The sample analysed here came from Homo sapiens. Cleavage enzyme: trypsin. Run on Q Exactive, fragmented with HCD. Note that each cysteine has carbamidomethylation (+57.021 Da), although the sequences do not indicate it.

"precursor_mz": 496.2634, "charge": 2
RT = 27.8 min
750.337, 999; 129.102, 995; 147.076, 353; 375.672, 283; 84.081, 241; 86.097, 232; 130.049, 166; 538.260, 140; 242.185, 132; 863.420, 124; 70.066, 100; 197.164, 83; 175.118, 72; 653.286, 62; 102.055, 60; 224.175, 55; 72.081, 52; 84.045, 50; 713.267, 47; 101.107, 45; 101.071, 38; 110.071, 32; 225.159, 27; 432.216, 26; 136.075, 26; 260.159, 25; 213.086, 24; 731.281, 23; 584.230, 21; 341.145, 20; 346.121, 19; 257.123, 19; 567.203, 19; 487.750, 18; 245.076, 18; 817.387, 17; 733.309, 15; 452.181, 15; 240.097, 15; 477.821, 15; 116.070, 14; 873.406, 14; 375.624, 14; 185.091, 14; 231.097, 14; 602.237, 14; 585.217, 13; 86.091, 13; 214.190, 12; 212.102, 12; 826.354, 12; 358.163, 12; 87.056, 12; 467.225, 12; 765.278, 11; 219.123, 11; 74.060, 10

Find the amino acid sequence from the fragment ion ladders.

Taking the precursor at m/z 496.2634 with its charge of 2+, we get a neutral mass of 990.512 Da.

y fragments, read from the C-terminus, starting with one water and one proton (19.018):
y1 175.118: +156.100 = R
y3 467.225: +292.107 = a mass that would fit E + Y
y4 538.260: +71.035 = A
y5 653.286: +115.026 = D
y6 750.337: +97.051 = P
y7 863.420: +113.083 = L/I
Spacing between the final y ion and MH+: 128.10 = K

From these steps alone: KLPDA[292.107]R. I and L are not distinguished.

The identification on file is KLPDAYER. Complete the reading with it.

YE weighs 292.106, for the gap of 292.107.
The whole peptide comes to 990.513 Da, against 990.512 measured.

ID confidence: 0.99
Ion assignments: 70.066 = Imm-P; 84.045 = Imm-E-H2O; 84.081 = Imm-K-NH3; 86.097 = Imm-L/I; 101.107 = a1+; 102.055 = Imm-E; 136.075 = Imm-Y; 175.118 = y1+; 185.091 = int(PD-CO); 213.086 = int(PD); 214.190 = a2+; 219.123 = b4-NH3++; 224.175 = b2-H2O+; 225.159 = b2-NH3+; 242.185 = b2+; 375.672 = y6++; 432.216 = y7++; 467.225 = y3+; 487.750 = p-NH3++; 538.260 = y4+; 653.286 = y5+; 733.309 = y6-NH3+; 750.337 = y6+; 863.420 = y7+